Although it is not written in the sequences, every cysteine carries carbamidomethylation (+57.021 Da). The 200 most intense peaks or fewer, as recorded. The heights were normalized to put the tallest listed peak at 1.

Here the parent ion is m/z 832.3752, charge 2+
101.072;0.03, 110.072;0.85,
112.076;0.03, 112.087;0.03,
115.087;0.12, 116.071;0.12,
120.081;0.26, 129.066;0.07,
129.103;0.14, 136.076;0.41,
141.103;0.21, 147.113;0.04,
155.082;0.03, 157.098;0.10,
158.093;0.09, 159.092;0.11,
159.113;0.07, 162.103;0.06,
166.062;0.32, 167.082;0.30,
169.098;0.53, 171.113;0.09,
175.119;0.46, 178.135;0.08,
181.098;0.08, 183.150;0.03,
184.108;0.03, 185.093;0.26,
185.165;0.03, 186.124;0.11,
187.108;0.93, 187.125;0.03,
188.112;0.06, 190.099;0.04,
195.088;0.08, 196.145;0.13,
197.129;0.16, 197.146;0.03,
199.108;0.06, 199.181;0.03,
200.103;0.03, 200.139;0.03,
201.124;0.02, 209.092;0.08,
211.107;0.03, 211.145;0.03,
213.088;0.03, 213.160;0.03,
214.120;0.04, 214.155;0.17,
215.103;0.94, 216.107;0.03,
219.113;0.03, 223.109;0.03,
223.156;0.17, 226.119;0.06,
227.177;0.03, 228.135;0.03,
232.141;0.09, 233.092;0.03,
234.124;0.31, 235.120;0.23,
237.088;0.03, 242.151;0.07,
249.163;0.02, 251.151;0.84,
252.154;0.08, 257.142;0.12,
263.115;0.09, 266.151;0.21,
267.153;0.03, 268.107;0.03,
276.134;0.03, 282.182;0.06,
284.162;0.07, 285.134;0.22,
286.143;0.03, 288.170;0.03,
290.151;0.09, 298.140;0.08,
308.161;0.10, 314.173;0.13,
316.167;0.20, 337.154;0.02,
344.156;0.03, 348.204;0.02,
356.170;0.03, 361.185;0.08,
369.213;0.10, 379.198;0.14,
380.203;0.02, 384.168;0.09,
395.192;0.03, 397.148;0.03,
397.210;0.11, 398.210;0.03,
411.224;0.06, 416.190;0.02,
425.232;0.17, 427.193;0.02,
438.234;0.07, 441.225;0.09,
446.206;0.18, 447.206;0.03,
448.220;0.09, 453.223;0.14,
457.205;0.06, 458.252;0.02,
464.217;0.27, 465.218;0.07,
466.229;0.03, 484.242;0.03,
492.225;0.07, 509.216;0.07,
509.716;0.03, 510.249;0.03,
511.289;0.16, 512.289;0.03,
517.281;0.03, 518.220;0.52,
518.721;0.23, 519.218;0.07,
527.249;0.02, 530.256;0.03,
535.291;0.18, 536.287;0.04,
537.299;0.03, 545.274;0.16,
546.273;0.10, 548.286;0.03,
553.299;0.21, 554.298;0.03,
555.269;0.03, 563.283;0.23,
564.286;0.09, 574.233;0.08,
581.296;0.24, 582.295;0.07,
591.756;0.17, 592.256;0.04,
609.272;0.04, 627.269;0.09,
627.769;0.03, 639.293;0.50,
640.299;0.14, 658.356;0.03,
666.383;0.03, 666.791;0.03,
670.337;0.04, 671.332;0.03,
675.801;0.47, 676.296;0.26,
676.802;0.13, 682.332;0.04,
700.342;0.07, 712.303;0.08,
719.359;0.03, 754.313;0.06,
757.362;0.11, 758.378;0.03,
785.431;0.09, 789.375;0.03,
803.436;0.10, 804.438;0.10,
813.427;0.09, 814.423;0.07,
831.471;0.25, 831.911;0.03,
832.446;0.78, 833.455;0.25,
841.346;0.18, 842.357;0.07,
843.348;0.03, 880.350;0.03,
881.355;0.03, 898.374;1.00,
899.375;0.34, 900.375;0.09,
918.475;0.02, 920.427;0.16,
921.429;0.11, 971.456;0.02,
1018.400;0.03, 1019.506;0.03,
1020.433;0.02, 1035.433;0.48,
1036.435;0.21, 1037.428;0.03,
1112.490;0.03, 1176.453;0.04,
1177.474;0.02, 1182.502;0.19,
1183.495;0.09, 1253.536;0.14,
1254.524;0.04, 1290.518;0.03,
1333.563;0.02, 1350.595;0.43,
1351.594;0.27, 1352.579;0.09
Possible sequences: {"DVVPAFHGSDFMGER": "probable, 90%"}
PTMs: none
Molecular formula: C73H106N20O23S
Calculated mass: 1662.7460 Da
Bond coverage: 12 of 14
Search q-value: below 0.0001
Organism: Neurospora crassa
Order not shown by the fragments: D1-V2, G13-E14
Peak labels: y1 (175.119), y3 (361.185), y4 (492.225), y5 (639.293), y6 (754.313), y7 (841.346), y8 (898.374), y9 (1035.433), y9++ (518.220), y10 (1182.502), y10++ (591.756), y11 (1253.536), y11++ (627.269), y12 (1350.595), y12++ (675.801), b2 (215.103), b3 (314.173), b4 (411.224), y1-NH3 (158.093), y3-NH3 (344.156), y8-NH3 (881.355), y9-NH3 (1018.400), y9-H2O++ (509.216), y12-NH3 (1333.563), y12-H2O++ (666.791), a2 (187.108), internal-PA-CO (141.103), internal-PA (169.098), internal-HG (195.088), internal-VP (197.129), internal-AF (219.113), internal-FH-CO (257.142), internal-FH (285.134), internal-PAF (316.167), internal-AFH (356.170), internal-HGSD (397.148), internal-PAFH (453.223), internal-PAFHG (510.249), immonium H (110.072), immonium R-NH3 (112.087), immonium F (120.081), a2 isotope (188.112), b2 isotope (216.107), y9-H2O++ isotope (509.716), y9++ isotope (518.721), y9++ 2nd isotope (519.218), y10++ isotope (592.256), y11++ isotope (627.769), y5 isotope (640.299), y7 isotope (842.357), y8 isotope (899.375), y8 2nd isotope (900.375), y9 isotope (1036.435), y10 isotope (1183.495), y12 isotope (1351.594)

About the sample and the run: The sample comes from Neurospora crassa. Conditions of this sample: strain: FGSC 2489; genotype: wild type; medium: Vogel's salts, pre-grown on 2% sucrose; treatment: cellobiose; dose: 0.5%; time: 2 minute. Digestion protease: trypsin. Spectra from Q Exactive.